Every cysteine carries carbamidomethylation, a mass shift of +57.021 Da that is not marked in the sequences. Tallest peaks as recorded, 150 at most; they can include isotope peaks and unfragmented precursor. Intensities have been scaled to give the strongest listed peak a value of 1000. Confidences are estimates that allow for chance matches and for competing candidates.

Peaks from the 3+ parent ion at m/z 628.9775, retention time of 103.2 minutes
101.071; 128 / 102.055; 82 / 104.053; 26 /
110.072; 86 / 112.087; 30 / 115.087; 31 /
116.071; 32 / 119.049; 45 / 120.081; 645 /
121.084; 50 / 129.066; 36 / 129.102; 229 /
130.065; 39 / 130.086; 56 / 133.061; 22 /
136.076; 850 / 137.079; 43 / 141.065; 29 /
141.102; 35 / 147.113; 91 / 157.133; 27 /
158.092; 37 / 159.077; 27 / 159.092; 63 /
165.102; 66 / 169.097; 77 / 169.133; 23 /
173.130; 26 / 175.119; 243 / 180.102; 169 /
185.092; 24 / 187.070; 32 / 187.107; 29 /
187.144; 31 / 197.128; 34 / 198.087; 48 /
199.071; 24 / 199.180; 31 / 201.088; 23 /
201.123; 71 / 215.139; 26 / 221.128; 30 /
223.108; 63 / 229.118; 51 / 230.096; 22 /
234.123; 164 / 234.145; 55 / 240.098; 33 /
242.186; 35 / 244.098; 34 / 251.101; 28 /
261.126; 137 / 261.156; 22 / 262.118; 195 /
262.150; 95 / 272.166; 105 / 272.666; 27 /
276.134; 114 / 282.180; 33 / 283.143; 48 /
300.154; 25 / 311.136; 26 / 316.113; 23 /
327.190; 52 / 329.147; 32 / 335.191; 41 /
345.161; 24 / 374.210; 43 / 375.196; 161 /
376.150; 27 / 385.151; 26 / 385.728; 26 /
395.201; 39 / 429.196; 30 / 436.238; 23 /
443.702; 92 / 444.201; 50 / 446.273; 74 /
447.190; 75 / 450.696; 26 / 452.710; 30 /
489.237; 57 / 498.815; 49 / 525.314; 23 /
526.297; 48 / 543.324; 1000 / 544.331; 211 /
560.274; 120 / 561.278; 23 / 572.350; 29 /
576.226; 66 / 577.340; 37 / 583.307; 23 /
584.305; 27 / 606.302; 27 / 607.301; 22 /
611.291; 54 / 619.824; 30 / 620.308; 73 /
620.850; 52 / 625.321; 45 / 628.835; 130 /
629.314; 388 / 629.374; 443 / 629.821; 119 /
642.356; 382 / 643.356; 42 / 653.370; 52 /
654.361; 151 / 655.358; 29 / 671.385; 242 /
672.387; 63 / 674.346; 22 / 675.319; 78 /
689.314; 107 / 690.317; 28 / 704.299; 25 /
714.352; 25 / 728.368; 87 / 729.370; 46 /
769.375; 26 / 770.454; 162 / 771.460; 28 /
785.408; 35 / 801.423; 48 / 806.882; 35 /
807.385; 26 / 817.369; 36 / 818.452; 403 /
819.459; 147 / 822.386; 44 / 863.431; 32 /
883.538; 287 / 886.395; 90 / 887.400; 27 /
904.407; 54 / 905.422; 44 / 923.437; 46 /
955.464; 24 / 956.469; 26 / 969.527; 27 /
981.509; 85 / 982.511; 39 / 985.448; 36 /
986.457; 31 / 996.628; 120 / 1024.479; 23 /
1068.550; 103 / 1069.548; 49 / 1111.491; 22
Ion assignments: 175.119 -> y1 +R, 262.150 -> y2 +S, 446.273 -> y4 +AI, 543.324 -> y5 +P, 272.166 -> y5²⁺, 671.385 -> y6 +Q, 818.452 -> y7 +F, 981.509 -> y8 +Y, 1068.550 -> y9 +S, 261.126 -> b2 +LM[Oxidation], 374.210 -> b3 +I, 489.237 -> b4 +D, 560.274 -> b5 +A, 689.314 -> b6 +E, 817.369 -> b7 +Q, 904.407 -> b8 +S, 158.092 -> y1-NH3, 525.314 -> y5-H2O, 526.297 -> y5-NH3, 653.370 -> y6-H2O, 654.361 -> y6-NH3, 327.190 -> y6-H2O²⁺, 801.423 -> y7-NH3, 197.128 -> b2-CH4SO, 625.321 -> b6-CH4SO, 886.395 -> b8-H2O, 141.102 -> internal-PA-CO, 159.077 -> internal-DA-CO, 169.097 -> internal-PA, 173.130 -> internal-IS-CO, 187.070 -> internal-DA, 201.088 -> internal-AE, 201.123 -> internal-IS, 223.108 -> internal-SY-CO, 229.118 -> internal-ID, 251.101 -> internal-SY, 276.134 -> internal-FQ, 282.180 -> internal-PAI, 283.143 -> internal-YF-CO, 300.154 -> internal-IDA, 311.136 -> internal-YF, 316.113 -> internal-DAE, 329.147 -> internal-AEQ, 376.150 -> internal-M[Oxidation]ID, 429.196 -> internal-IDAE, 447.190 -> internal-M[Oxidation]IDA, 101.071 -> immonium Q, 102.055 -> immonium E, 104.053 -> immonium M, 112.087 -> immonium R-NH3, 120.081 -> immonium F, 136.076 -> immonium Y, 121.084 -> immonium F+i, 137.079 -> immonium Y+i, 272.666 -> y5²⁺+i, 544.331 -> y5+i, 561.278 -> b5+i, 655.358 -> y6-NH3+i, 672.387 -> y6+i, 690.317 -> b6+i, 819.459 -> y7+i, 887.400 -> b8-H2O+i, 982.511 -> y8+i, 1069.548 -> y9+i
Best candidate: LM[Oxidation]IDAEQSYFQPAISR
Posterior probability: 99%
Elemental formula: C83H129N21O27S
Calculated mass: 1883.9087 Da
Precursor mass error: +1.0 ppm
From protein: Proline dehydrogenase 1, mitochondrial (Prodh, Q9WU79)
Residues: 376-391
Taxon: Mus musculus
Precursor neutral mass: 1883.911 Da
Residues the ladder does not order: L1-M2, A13-I14

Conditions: The sample was obtained from Mus musculus. Recorded for this sample: genotype: wild type; material: kidney; extract: integral membrane fraction (carbonate-extracted); time: adult. Proteins were proteolysed with trypsin.